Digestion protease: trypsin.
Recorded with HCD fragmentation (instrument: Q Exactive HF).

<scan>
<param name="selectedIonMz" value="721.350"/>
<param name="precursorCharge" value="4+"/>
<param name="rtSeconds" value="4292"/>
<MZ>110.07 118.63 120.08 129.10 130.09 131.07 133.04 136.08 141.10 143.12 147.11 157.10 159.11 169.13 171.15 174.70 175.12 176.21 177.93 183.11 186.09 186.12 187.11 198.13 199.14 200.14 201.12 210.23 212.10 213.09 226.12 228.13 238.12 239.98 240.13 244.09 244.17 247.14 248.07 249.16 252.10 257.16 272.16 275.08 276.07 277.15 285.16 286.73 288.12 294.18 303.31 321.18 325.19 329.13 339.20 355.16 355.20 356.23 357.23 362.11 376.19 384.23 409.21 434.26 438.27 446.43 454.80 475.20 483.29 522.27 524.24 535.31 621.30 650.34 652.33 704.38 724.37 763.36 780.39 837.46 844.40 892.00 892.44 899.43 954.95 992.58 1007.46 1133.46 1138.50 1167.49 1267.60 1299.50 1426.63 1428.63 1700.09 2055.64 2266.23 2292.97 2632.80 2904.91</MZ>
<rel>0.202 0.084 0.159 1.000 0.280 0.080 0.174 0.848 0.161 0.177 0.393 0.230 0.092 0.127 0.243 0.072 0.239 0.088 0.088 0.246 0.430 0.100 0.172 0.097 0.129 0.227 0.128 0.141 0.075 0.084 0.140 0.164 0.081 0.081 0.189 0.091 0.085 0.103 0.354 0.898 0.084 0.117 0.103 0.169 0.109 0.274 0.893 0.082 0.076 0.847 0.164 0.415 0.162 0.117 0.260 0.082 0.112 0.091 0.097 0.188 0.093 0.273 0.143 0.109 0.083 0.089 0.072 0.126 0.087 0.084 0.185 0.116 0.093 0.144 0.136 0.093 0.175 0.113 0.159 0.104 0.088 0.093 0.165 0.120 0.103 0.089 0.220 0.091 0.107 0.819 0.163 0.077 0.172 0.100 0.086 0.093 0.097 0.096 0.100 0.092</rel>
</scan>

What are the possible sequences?
VGQVVSC[Carbamidomethyl]NLETGLVC[Carbamidomethyl]KNEDQKDDFK, probability 99%

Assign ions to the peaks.
120.08 immonium F | 129.10 a2 | 130.09 y1-NH3 | 133.04 immonium C(cam) | 147.11 y1 | 157.10 b2 | 257.16 a3 | 272.16 internal TGL | 277.15 y2-NH3 | 285.16 b3 | 288.12 internal ETG | 294.18 y2 | 356.23 a4 | 362.11 internal SC[Carbamidomethyl]N | 384.23 b4 | 409.21 y3 | 475.20 internal SC[Carbamidomethyl]NL | 483.29 b5 | 524.24 y4 | 652.33 y5 | 780.39 y6 | 844.40 b8 | 954.95 y16-NH3²⁺ | 1138.50 y9 | 1426.63 y11

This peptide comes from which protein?
Mucin-2 (Muc5b, E9Q5I3), residues 3678 to 3702.